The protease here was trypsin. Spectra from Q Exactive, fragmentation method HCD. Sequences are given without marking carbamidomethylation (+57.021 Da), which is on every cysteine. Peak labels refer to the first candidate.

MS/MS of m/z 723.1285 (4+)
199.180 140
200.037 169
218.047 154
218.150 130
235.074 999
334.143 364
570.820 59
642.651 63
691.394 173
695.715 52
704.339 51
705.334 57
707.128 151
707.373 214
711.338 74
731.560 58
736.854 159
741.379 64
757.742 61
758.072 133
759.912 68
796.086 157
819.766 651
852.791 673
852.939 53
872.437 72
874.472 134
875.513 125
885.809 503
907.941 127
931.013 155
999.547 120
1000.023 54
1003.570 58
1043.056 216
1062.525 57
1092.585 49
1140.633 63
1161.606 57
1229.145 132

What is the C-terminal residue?
Lysine, symbol K.

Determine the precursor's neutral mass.
2888.485 Da, found by subtracting 1.00728 from the m/z and multiplying the difference by 4.

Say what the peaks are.
y2 +AK	218.150
y7	691.394
y9 +AL	875.513
y10 +Q	1003.570
y11 +H	1140.633
y11²⁺	570.820
y14²⁺ +HLQ	759.912
y16²⁺ +TQ	874.472
y17²⁺ +I	931.013
y18²⁺ +H	999.547
y19²⁺ +S	1043.056
y19³⁺	695.715
y20²⁺ +V	1092.585
y21³⁺ +S	757.742
y22³⁺ +D	796.086
y23²⁺ +A	1229.145
y23³⁺	819.766
y24³⁺ +V	852.791
y25³⁺ +V	885.809
b2 +SM[Oxidation]	235.074
b3 +V	334.143
b8-CH4SO	741.379
p-CH4SO⁴⁺	707.128
p-CH4SO⁴⁺ 13C	707.373
y21³⁺ 13C	758.072

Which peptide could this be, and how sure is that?
SM[Oxidation]VVADSVSHITQHLQHQALSSISVAK
Match confidence: firm